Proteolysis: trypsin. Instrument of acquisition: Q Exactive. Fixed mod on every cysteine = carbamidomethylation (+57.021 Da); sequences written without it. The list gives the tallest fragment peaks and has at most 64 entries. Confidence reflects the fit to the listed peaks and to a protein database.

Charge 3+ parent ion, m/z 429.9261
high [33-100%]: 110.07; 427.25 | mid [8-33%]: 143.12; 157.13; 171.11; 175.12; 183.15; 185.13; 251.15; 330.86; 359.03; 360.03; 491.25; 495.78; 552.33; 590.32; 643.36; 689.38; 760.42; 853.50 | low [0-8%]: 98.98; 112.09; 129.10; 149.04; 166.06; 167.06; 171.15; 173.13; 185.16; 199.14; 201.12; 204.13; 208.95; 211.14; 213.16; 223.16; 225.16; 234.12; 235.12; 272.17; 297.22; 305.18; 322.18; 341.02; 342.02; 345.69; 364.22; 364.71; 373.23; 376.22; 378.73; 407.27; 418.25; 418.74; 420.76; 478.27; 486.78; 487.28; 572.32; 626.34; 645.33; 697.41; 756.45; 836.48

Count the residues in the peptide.
Number of residues: 12.

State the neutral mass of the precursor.
The neutral mass is 1286.756 Da, from (m/z − 1.00728) × 3.

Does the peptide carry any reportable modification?
No modifications to list.

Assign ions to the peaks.
110.07 = Imm-H | 112.09 = Imm-R-NH3 | 157.13 = a2 | 175.12 = y1 | 183.15 = internal PI-CO | 185.13 = b2 | 211.14 = internal PI | 223.16 = internal LH-CO | 235.12 = internal HP | 251.15 = internal LH | 272.17 = y2 | 322.18 = y6++ | 330.86 = y9+++ | 378.73 = y7++ | 418.25 = y8-H2O++ | 418.74 = y8-NH3++ | 427.25 = y8++ | 486.78 = y9-H2O++ | 487.28 = y9-H2O++ isotope | 495.78 = y9++ | 552.33 = y10++ | 626.34 = y6-NH3 | 643.36 = y6 | 756.45 = y7 | 836.48 = y8-NH3 | 853.50 = y8

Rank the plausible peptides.
1) ALLHPIAGSRPR: 0.99
Further peaks fit a co-eluting peptide: VAVVDATGK (2+), giving 171.11 = b2 | 204.13 = y2 | 305.18 = y3 | 376.22 = y4 | 491.25 = y5 | 590.32 = y6 | 689.38 = y7 | 760.42 = y8